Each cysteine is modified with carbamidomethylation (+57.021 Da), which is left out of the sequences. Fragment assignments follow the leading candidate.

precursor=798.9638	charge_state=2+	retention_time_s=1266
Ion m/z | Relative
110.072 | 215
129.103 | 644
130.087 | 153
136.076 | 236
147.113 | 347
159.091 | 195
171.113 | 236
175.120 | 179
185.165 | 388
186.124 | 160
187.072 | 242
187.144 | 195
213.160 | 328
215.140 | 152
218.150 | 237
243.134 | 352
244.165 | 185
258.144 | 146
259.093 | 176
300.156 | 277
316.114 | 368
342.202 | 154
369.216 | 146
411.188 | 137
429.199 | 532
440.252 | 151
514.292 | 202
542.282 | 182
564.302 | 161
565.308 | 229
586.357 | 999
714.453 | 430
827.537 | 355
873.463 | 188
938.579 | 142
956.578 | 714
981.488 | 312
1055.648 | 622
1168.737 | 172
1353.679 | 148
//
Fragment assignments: 147.113 y1+, 218.150 y2+, 586.357 y6+, 714.453 y7+, 827.537 y8+, 956.578 y9+, 1055.648 y10+, 1168.737 y11+, 171.113 b2+, 300.156 b3+, 429.199 b4+, 542.282 b5+, 129.103 y1-H2O+, 130.087 y1-NH3+, 411.188 b4-H2O+, 514.292 a5+, 185.165 LV-CO internal, 187.072 GE internal, 213.160 LV internal, 215.140 EL-CO internal, 243.134 EL internal, 259.093 EE internal, 316.114 GEE internal, 342.202 ELV internal, 369.216 PSAL internal, 440.252 PSALA internal
Best candidate: LGEELVELKPSALAK 99%
Modified residues: none | Formula: C72H125N17O23 | Calculated mass: 1595.9134 Da | Precursor mass error: -0.2 ppm | Explained intensity: 76% | Cleavages seen: 10 of 14 | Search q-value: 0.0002 | Source protein: Dual-action ribosomal maturation protein DarP (darP, Q9KP43) | Location: 38-52 | Observed mass: 1595.913 Da | Order not fixed by the main ion series: L1-G2, P10-L13

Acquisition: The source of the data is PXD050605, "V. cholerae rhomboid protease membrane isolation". The sample comes from Vibrio cholerae O1 biovar El Tor str. N16961. Recorded for this sample: strain: N16961; material: membrane fraction; fraction: gel band 10. Digestion protease: trypsin. The instrument used was Orbitrap Fusion Lumos.